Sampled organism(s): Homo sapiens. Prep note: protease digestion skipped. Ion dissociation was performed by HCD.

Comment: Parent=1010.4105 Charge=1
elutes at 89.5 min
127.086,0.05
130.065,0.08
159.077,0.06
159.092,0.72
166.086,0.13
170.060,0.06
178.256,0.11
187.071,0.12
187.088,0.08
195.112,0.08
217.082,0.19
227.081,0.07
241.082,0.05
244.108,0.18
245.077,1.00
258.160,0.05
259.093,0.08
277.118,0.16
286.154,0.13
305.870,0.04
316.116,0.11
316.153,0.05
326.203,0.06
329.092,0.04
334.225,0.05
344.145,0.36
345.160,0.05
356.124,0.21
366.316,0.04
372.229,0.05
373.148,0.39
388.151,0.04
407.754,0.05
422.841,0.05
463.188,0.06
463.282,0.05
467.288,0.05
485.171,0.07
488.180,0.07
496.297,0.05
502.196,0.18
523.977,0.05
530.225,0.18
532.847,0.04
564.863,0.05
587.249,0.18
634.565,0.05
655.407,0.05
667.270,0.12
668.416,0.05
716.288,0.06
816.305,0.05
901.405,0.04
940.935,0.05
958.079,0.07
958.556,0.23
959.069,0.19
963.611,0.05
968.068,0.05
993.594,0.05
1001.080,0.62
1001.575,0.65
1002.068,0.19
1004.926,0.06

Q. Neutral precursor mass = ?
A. Using (m/z − 1.00728) × 1, the mass is 1009.403 Da.

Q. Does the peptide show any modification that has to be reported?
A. No, none.

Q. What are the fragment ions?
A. 166.09: y(1) +F; 667.27: y(5); 245.08: b(2) +DE; 344.15: b(3) +V; 530.23: b(4) +W; 587.25: b(5) +G; 716.29: b(6) +E; 277.12: y(2)-H2O; 217.08: a(2); 316.15: a(3); 316.12: int(GEE); 373.15: int(WGE); 502.20: int(WGEE); 159.09: W immonium

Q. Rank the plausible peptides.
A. DEVWGEEF [confident, 99%]

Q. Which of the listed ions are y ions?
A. y1 and y5.

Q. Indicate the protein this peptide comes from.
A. Ribonucleoside-diphosphate reductase large subunit (RRM1, P23921), residues 360 to 367.

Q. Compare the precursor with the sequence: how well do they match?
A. Error in ppm: +0.3 (calculated m/z 1010.4102).

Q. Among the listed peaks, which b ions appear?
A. b2, b3, b4, b5 and b6.